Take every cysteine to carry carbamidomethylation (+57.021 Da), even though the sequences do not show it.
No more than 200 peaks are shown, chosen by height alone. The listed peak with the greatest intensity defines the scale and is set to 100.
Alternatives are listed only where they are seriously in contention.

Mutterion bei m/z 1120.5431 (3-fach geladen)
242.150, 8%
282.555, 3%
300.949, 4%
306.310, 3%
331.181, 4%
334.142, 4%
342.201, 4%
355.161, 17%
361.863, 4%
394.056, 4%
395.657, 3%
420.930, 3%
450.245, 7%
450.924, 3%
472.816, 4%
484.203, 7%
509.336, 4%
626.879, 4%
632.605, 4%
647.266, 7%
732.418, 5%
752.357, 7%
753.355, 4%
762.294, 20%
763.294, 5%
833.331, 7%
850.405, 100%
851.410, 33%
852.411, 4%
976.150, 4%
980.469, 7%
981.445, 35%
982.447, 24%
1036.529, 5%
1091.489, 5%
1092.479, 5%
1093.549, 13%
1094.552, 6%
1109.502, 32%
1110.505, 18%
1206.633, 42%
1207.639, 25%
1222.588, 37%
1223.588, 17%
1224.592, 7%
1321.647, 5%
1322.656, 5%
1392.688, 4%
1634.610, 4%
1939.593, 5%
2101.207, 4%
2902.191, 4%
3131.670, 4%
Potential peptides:
- LLDIDSEHLGIPEQEYDAVIQMPSSEFQR (90%)
Modified residues: none; Elemental formula: C147H227N37O51S; Calculated monoisotopic mass: 3358.6027 Da; Observed mass: 3358.607 Da; Stretches of unproven order: L1-D3, I4-L9, P12-D17, P23-E26, F27-R29
Annotated peaks: 450.25 = y3, 850.41 = y7, 981.45 = y8, 1109.50 = y9, 1222.59 = y10, 1321.65 = y11, 1392.69 = y12, 342.20 = b3, 1036.53 = b9, 1093.55 = b10, 1206.63 = b11, 1091.49 = y9-18, 1092.48 = y9-17, 242.15 = internal IQ, 355.16 = internal PEQ, 484.20 = internal PEQE, 647.27 = internal PEQEY, 762.29 = internal PEQEYD, 763.29 = internal PEQEYD isotope, 851.41 = y7 isotope, 852.41 = y7 2nd isotope, 982.45 = y8 isotope, 1094.55 = b10 isotope, 1110.51 = y9 isotope, 1207.64 = b11 isotope, 1223.59 = y10 isotope, 1224.59 = y10 2nd isotope, 1322.66 = y11 isotope

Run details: Cleaved with trypsin. Analysis was carried out on Q Exactive.